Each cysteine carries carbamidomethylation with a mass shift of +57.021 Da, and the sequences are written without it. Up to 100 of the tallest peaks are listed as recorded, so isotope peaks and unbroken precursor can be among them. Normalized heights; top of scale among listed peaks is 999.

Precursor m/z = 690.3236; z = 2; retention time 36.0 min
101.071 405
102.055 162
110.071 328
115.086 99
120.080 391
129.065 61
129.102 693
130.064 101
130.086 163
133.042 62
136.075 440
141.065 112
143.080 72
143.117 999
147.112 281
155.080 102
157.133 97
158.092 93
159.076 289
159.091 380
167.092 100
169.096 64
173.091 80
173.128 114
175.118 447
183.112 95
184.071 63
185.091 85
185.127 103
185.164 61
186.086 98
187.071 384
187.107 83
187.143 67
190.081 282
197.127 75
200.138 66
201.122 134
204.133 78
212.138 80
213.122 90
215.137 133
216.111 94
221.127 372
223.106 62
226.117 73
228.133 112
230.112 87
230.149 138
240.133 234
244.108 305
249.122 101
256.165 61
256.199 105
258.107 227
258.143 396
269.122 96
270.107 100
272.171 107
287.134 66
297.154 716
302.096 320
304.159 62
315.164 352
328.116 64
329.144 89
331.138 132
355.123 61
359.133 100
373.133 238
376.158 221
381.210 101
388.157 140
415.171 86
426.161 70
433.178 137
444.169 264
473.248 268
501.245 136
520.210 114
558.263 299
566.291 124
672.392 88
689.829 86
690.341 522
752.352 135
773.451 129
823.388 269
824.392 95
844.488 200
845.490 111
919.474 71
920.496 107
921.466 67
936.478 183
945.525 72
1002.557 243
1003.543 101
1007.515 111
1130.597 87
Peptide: DADAAIAADANYAK
Reliability: 99%
Modifications: none; Elemental formula: C58H90N16O23; Share of listed intensity explained: 27%; Cleavages seen: 9 of 13; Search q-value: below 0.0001; Protein match: Serine/threonine-protein phosphatase T (PTTT1_LOCUS2572, A0A8J9RZD4); Species: Phaeodactylum tricornutum; Stretches of unproven order: D1-A2, A8-D9, A10-N11, Y12-A13
Peaks accounted for:
m/z 129.10: y1-H2O
m/z 130.09: y1-NH3
m/z 136.08: Imm-Y
m/z 147.11: y1
m/z 159.08: a2
m/z 187.07: b2
m/z 200.14: y2-H2O
m/z 201.12: y2-NH3
m/z 256.17: internal-AAI
m/z 258.11: internal-ADA
m/z 302.10: b3
m/z 329.14: internal-ADAA
m/z 355.12: b4-H2O
m/z 373.13: b4
m/z 381.21: y3
m/z 426.16: b5-H2O
m/z 444.17: b5
m/z 566.29: y5
m/z 752.35: y7
m/z 823.39: y8
m/z 824.39: y8 M+1
m/z 936.48: y9
m/z 1007.52: y10

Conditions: Derived from Phaeodactylum tricornutum. Proteolysis: trypsin. Source instrument: Q Exactive Plus.